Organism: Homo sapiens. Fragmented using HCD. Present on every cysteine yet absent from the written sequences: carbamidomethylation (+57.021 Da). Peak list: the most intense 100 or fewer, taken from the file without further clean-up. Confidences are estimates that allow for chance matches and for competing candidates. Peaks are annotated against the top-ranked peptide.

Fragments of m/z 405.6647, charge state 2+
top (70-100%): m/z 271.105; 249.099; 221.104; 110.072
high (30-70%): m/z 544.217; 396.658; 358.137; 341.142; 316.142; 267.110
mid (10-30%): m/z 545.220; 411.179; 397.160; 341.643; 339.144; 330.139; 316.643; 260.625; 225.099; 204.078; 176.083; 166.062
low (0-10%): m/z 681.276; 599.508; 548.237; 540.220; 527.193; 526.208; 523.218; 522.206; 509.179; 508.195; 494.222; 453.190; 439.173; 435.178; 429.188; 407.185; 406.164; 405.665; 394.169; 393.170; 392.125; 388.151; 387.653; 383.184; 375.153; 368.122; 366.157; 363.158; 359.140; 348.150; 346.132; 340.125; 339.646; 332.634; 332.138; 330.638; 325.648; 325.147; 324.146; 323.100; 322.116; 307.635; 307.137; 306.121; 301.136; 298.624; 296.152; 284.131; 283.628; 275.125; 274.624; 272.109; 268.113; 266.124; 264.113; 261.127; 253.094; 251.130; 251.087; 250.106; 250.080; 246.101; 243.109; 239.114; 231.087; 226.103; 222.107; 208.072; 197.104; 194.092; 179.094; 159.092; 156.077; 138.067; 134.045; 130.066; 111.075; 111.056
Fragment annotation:
- 134.045: y_1 +D
- 271.105: y_2 +H
- 358.137: y_3 +S
- 544.217: y_4 +W
- 681.276: y_5 +H
- 341.142: y_5++
- 267.110: b_2 +EH
- 453.190: b_3 +W
- 540.220: b_4 +S
- 339.144: b_5++ +H
- 253.094: y_2-H2O
- 340.125: y_3-H2O
- 526.208: y_4-H2O
- 332.138: y_5-H2O++
- 249.099: b_2-H2O
- 435.178: b_3-H2O
- 522.206: b_4-H2O
- 330.139: b_5-H2O++
- 239.114: a_2
- 396.658: prec-H2O++
- 405.665: prec++
- 197.104: internal SH-CO
- 225.099: internal SH
- 296.152: internal HW-CO
- 324.146: internal HW
- 393.170: internal HWS-H2O
- 411.179: internal HWS
- 548.237: internal HWSH
- 110.072: immonium H
- 159.092: immonium W
- 111.075: immonium H isotope
- 226.103: internal SH isotope
- 268.113: b_2 isotope
- 272.109: y_2 isotope
- 330.638: b_5-H2O++ isotope
- 339.646: b_5++ isotope
- 341.643: y_5++ isotope
- 359.140: y_3 isotope
- 397.160: prec-H2O++ isotope
- 406.164: prec++ isotope
- 545.220: y_4 isotope
Match: EHWSHD
Probability: 0.98
Calculated monoisotopic mass: 809.3093 Da | Protein match: Aminoacylase-1 (ACY1, Q03154) | Location: 89-94 | Species: Homo sapiens | Neutral mass: 809.315 Da | Order not fixed by the main ion series: none